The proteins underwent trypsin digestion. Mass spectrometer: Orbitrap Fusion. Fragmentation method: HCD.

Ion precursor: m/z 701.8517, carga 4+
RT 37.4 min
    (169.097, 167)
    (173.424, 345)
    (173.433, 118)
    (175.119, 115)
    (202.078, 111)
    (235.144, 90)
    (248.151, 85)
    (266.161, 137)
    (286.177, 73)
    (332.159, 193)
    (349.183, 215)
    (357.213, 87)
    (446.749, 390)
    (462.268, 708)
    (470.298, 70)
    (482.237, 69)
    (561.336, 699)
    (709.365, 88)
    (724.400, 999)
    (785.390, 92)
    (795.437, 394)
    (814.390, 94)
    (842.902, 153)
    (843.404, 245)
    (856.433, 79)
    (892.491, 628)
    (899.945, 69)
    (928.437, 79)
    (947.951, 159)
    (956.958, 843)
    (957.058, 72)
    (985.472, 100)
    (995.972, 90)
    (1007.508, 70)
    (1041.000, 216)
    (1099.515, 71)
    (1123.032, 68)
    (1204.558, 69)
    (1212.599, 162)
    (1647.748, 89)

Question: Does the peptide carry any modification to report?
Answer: No reportable modification.

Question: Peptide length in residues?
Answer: 25 residues in total.

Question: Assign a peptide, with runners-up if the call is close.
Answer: HKTDLNFENLKGGDDLDPAYVLSSR (0.99)

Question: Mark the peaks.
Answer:
169.097: internal PA
175.119: y(1)
248.151: b(2)-H2O
266.161: b(2)
332.159: y(3)-NH3
349.183: y(3)
446.749: y(8)++
462.268: y(4)
482.237: b(4)
561.336: y(5)
709.365: b(6)
724.400: y(6)
785.390: b(14)++
795.437: y(7)
842.902: b(15)++
843.404: b(15)++ isotope
856.433: b(7)
892.491: y(8)
947.951: b(17)-H2O++
956.958: b(17)++
985.472: b(8)
1007.508: y(9)
1041.000: b(19)++
1099.515: b(9)
1212.599: b(10)

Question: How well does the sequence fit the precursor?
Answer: The theoretical m/z is 701.8517, which gives an error of 0.0 ppm.